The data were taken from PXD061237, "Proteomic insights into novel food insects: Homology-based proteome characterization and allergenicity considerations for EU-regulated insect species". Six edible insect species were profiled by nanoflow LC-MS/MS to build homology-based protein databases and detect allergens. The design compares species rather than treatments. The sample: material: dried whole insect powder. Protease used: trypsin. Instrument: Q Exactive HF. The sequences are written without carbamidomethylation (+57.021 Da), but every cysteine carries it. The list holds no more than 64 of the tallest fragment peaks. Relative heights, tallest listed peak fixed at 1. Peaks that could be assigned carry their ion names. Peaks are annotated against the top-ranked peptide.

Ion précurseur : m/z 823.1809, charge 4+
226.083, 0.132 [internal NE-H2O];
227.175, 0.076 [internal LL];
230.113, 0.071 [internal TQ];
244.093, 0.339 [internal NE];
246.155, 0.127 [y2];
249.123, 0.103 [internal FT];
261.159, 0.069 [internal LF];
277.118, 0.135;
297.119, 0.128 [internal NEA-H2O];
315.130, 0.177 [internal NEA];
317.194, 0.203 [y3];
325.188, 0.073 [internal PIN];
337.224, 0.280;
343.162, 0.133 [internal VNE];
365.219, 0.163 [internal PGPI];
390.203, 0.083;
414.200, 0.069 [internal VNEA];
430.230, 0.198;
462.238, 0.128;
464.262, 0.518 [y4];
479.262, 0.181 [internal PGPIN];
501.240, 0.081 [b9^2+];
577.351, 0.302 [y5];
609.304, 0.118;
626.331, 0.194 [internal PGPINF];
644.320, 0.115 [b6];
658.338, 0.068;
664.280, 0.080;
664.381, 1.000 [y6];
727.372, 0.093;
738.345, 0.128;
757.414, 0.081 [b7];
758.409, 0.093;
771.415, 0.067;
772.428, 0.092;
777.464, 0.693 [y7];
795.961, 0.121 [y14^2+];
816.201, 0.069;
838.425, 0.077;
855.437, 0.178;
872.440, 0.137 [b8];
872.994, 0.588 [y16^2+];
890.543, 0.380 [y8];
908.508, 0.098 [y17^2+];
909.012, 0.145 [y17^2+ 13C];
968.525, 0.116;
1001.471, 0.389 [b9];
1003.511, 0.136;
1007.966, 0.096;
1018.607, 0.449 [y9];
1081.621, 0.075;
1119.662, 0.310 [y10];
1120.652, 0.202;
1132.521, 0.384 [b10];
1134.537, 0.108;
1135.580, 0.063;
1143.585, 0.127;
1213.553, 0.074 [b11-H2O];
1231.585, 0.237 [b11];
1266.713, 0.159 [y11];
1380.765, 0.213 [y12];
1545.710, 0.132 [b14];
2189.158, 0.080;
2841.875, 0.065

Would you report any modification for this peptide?
No, none to report.

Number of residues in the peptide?
It has 30 residues.

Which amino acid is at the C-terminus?
The residue is arginine (R).

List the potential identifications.
LASDKELDEMVNEAPGPINFTQLLSLFAAR [99%]

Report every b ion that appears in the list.
b6, b7, b8, b9, b10, b11 and b14.

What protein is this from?
Myosin regulatory light chain (A0A9E7YWL6, Locusta migratoria), residues 94 to 123.

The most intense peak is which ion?
m/z 664.381 is identified as y6, representing the last 6 residues (SLFAAR), charge 1+.